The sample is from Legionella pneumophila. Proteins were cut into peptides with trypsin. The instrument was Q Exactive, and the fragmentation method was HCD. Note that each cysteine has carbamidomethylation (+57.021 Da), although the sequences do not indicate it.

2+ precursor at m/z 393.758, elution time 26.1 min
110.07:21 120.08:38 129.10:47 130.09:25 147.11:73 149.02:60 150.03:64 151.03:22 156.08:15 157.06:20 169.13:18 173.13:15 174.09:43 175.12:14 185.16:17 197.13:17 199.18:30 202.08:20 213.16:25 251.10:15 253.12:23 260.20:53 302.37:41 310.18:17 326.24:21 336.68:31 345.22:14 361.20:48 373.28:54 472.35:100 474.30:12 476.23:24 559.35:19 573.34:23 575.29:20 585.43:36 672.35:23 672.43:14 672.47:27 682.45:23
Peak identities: y1+ at 147.11, y2+ at 260.20, y3+ at 373.28, y4+ at 472.35, y5+ at 585.43, y6+ at 672.47, b2+ at 202.08, y1-H2O+ at 129.10, y1-NH3+ at 130.09, a2+ at 174.09, internal IVL at 326.24
Sequences that fit:
- NSIVLLK [0.99]
Elemental formula: C36H67N9O10
Monoisotopic mass: 785.5011 Da
Explained intensity: 41%
Taxon: Legionella pneumophila